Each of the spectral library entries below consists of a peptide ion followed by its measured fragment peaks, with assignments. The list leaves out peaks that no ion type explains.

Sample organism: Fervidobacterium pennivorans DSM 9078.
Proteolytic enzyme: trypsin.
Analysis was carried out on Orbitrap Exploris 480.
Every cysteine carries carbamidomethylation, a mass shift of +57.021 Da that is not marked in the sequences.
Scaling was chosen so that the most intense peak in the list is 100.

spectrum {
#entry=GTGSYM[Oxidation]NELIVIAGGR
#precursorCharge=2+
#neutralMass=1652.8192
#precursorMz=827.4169
mz	rel. int.	annotation
136.075	68	immonium Y
175.119	87	y1
289.163	39	y3
360.197	68	y4
473.286	86	y5
572.352	97	y6
685.434	59	y7
798.528	100	y8
927.562	36	y9
1041.610	67	y10
1124.644	31	y11-CH4SO
1188.643	35	y11
}
P(correct): 0.99